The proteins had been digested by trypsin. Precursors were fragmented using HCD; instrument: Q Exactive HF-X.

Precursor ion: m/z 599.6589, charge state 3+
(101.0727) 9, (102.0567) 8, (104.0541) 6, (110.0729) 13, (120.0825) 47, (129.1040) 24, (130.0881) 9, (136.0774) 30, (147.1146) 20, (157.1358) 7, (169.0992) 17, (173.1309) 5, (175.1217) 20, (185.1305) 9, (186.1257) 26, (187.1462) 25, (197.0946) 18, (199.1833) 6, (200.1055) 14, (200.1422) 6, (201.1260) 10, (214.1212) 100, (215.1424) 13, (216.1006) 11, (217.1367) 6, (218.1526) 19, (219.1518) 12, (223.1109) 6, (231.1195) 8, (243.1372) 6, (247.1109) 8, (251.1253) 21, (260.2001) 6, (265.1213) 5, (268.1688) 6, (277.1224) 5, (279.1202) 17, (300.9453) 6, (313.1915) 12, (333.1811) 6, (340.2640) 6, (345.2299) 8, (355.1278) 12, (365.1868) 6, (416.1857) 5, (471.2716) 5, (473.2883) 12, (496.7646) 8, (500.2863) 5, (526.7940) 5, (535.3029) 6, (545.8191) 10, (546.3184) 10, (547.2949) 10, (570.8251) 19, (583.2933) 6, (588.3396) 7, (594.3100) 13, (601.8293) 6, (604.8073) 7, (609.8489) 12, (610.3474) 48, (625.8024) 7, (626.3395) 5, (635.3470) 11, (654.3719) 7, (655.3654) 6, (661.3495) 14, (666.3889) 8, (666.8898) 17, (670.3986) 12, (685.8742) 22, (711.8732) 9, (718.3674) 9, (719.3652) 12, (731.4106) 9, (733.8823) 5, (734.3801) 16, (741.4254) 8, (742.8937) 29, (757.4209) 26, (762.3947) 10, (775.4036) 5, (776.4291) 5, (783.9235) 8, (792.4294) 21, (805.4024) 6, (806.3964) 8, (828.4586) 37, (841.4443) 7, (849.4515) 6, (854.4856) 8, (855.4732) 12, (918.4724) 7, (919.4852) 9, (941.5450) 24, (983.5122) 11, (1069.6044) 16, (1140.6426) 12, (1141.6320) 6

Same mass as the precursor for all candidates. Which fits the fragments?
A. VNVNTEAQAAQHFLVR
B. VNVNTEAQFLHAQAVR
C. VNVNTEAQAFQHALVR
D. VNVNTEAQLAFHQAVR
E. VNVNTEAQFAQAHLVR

Best fit: D

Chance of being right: 99%
What each peak is: 175.1217 -> y1 +R, 345.2299 -> y3 +AV, 473.2883 -> y4 +Q, 610.3474 -> y5 +H, 757.4209 -> y6 +F, 828.4586 -> y7 +A, 941.5450 -> y8 +L, 471.2716 -> y8^2, 1069.6044 -> y9 +Q, 535.3029 -> y9^2, 1140.6426 -> y10 +A, 570.8251 -> y10^2, 635.3470 -> y11^2 +E, 685.8742 -> y12^2 +T, 742.8937 -> y13^2 +N, 792.4294 -> y14^2 +V, 849.4515 -> y15^2 +N, 214.1212 -> b2 +VN, 313.1915 -> b3 +V, 762.3947 -> b14^2, 526.7940 -> y9-NH3^2, 626.3395 -> y11-H2O^2, 733.8823 -> y13-H2O^2, 734.3801 -> y13-NH3^2, 197.0946 -> b2-NH3, 718.3674 -> b13-NH3^2, 186.1257 -> a2, 157.1358 -> int(LA-CO), 185.1305 -> int(LA), 200.1055 -> int(AQ), 216.1006 -> int(NT), 416.1857 -> int(NTEA), 101.0727 -> Q immonium, 102.0567 -> E immonium, 110.0729 -> H immonium, 120.0825 -> F immonium